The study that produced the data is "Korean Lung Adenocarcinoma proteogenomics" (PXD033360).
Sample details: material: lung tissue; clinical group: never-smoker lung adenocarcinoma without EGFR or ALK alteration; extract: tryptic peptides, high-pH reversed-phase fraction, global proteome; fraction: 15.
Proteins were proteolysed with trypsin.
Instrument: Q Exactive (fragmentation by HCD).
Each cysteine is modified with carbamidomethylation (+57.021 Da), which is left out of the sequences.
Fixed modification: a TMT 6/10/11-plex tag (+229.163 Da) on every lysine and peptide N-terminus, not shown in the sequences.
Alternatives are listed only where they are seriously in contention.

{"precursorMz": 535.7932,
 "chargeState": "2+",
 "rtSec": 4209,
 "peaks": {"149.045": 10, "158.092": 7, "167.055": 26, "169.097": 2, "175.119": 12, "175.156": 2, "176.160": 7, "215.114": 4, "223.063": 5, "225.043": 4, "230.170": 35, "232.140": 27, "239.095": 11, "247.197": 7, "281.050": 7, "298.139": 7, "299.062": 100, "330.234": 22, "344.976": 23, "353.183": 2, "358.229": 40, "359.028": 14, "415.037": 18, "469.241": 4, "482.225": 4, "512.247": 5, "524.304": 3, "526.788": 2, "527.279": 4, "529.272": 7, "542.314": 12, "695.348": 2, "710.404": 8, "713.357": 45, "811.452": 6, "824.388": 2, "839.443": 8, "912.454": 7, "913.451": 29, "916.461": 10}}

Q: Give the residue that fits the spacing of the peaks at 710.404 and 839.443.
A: Taking the difference yields 129.039, in agreement with glutamate (E), residue mass 129.043.

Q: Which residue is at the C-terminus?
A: Arginine, written R.

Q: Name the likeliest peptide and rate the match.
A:
- QPSPAEGR, confident

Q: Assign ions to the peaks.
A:
175.119 → y1
232.140 → y2
529.272 → y5
713.357 → y7
358.229 → b1
542.314 → b3
710.404 → b5
839.443 → b6
158.092 → y1-NH3
215.114 → y2-NH3
512.247 → y5-NH3
695.348 → y7-H2O
524.304 → b3-H2O
330.234 → a1
811.452 → a6
526.788 → precursor-H2O 2+
527.279 → precursor-NH3 2+
298.139 → int PAE
353.183 → int PSPA
482.225 → int PSPAE
230.170 → intact tag

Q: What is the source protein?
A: Methionine--tRNA ligase, cytoplasmic (MARS1, P56192), residues 207 to 214.